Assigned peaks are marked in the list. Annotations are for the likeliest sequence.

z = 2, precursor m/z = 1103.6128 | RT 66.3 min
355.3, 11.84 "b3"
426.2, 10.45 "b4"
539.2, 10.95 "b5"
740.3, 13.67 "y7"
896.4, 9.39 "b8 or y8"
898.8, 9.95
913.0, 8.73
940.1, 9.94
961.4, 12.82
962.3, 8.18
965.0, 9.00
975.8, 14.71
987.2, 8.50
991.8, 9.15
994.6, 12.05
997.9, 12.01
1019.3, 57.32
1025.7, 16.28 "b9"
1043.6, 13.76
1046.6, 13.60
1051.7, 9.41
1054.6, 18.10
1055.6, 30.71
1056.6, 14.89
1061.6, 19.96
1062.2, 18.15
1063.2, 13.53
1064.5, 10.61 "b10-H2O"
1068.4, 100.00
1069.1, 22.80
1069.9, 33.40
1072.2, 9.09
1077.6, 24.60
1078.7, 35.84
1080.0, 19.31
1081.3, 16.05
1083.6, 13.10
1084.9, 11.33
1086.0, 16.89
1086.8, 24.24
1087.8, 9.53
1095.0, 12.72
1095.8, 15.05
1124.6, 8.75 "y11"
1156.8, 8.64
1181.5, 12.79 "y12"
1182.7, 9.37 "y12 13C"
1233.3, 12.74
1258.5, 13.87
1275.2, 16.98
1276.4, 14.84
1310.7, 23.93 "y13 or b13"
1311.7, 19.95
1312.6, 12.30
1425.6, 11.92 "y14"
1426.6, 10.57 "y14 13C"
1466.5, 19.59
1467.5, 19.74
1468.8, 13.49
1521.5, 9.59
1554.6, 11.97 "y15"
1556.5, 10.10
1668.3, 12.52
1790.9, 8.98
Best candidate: [+57.0215]-LLAALLEDEGGNGRPLLQAAK [leaning, 75%]
Measured neutral mass: 2205.211 Da

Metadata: Protease: trypsin. Fragmentation was done with CID. The fragment scans are low resolution (about ±0.5 m/z).